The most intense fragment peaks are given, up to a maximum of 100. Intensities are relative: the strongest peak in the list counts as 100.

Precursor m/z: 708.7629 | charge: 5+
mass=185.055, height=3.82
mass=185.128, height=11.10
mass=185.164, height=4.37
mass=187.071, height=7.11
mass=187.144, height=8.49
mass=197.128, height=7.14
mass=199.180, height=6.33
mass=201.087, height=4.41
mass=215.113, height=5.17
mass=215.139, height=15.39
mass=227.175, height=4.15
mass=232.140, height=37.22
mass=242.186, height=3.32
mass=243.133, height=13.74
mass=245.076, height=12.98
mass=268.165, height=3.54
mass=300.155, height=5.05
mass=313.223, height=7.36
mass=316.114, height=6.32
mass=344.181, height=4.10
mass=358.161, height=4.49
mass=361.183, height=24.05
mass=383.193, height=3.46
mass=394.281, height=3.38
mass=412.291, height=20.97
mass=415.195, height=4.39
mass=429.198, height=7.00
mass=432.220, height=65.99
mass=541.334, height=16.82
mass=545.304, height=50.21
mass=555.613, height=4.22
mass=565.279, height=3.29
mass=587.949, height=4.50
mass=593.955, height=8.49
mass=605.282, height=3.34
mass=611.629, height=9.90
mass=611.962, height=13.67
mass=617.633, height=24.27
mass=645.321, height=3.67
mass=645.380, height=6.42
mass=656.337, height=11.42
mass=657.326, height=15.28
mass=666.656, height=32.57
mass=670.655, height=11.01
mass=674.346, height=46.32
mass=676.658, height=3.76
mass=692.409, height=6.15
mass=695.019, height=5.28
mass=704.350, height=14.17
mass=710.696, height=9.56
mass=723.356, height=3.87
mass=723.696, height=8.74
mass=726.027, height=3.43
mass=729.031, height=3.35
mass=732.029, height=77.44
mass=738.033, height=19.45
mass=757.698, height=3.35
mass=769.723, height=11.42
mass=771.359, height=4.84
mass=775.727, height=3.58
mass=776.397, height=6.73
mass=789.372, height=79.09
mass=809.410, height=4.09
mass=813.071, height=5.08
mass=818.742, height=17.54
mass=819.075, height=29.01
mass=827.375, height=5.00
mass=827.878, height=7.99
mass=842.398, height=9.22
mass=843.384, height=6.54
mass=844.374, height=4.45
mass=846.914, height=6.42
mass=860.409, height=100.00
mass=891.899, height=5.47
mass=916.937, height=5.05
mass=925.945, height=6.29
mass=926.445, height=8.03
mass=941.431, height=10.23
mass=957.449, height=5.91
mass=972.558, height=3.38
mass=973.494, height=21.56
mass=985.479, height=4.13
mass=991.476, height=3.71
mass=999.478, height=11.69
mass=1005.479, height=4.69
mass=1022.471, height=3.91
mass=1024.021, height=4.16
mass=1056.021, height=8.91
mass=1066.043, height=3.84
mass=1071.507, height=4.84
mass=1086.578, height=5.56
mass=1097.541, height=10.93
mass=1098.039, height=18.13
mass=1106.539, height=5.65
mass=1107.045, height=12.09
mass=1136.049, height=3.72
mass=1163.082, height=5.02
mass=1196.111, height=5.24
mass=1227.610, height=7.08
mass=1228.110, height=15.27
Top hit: ALKVEPAVYHM[Oxidation]NEGHSAFLTLELLADELAEGR
Estimated probability: 99%
Other contenders: none in contention
Mods: oxidation on M11
Mass error: +0.4 ppm
Matched intensity: 75%
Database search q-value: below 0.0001
From protein: Glycogen phosphorylase family protein (CT1596, Q8KC30)
Neutral mass: 3538.778 Da
Order not shown by the fragments: A1-L2, P6-H15, G31-R32
Labelled peaks: 185.128 -> b2+, 187.071 -> int(EG), 187.144 -> int(LT-CO), 197.128 -> int(LT-H2O), 199.180 -> int(LL-CO), 201.087 -> int(AE), 215.113 -> y2-NH3+, 215.139 -> int(LT), 227.175 -> int(LL), 232.140 -> y2+, 242.186 -> int(LK), 243.133 -> int(LE), 245.076 -> int(DE), 268.165 -> int(PAV), 300.155 -> int(LAD), 313.223 -> b3+, 316.114 -> int(ADE), 344.181 -> int(TLE), 358.161 -> int(DEL), 361.183 -> y3+, 394.281 -> b4-H2O+, 412.291 -> b4+, 415.195 -> y4-NH3+, 429.198 -> int(LADE), 432.220 -> y4+, 541.334 -> b5+, 545.304 -> y5+, 593.955 -> b16+++, 617.633 -> b17+++, 656.337 -> y6-H2O+, 657.326 -> y6-NH3+, 666.656 -> b18+++, 674.346 -> y6+, 704.350 -> b19+++, 738.033 -> b20+++, 771.359 -> y7-H2O+, 775.727 -> b21+++, 789.372 -> y7+, 818.742 -> b22+++, 819.075 -> b22+++ isotope, 842.398 -> y8-H2O+, 843.384 -> y8-NH3+, 846.914 -> b15++, 860.409 -> y8+, 916.937 -> b17-H2O++, 925.945 -> b17++, 926.445 -> b17++ isotope, 973.494 -> y9+, 999.478 -> b18++, 1056.021 -> b19++, 1086.578 -> y10+, 1097.541 -> b20-H2O++, 1098.039 -> b20-NH3++, 1106.539 -> b20++, 1107.045 -> b20++ isotope, 1163.082 -> b21++, 1227.610 -> b22++, 1228.110 -> b22++ isotope

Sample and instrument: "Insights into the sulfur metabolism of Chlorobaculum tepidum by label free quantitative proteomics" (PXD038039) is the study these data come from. The sample derives from Chlorobaculum tepidum TLS. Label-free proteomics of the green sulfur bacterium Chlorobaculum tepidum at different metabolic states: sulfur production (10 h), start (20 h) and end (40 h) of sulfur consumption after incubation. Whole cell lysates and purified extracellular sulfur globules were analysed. Sample conditions: material: whole cell lysate; time: 20 hours post incubation. Enzyme used for proteolysis: trypsin. Fragmentation | HCD.